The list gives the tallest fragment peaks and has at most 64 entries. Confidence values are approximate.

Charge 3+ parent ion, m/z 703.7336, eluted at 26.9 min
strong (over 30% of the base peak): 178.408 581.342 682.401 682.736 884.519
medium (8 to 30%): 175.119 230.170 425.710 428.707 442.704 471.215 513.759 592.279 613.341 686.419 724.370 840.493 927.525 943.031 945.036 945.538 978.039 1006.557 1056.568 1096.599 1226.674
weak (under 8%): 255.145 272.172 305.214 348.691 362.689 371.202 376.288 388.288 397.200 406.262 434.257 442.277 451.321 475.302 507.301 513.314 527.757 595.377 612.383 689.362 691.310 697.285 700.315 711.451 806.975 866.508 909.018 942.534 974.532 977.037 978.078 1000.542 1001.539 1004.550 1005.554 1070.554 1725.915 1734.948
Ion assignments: 175.119 is y1; 686.419 is y6; 884.519 is y8; 1096.599 is y10; 434.257 is b1; 507.301 is b3++; 613.341 is b5++; 866.508 is y8-H2O; 406.262 is a1; 682.401 is prec-CH4SO+++; 305.214 is cleaved tag
Candidate: [TMTpro]-EM[Oxidation]K[TMTpro]PDPTPLLTSR (0.90)
Explained intensity: 25%; Protein match: Activating signal cointegrator 1 complex subunit 2 (ASCC2, Q9H1I8); Residues: 524-536; Organism: Homo sapiens; Observed mass: 2108.179 Da

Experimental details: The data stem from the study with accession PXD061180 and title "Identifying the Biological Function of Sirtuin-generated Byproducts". The sample analysed here came from Homo sapiens. Sample details: strain: HCT116; material: cell lysate; extract: soluble fraction after 48-58 °C heat gradient; multiplexed treatments: water control, O-acetyl-ADP-ribose, ADP-ribose, nicotinamide, NAD, AMP (1 mM each). Proteolysis: trypsin. Measured on Orbitrap Fusion Lumos (HCD).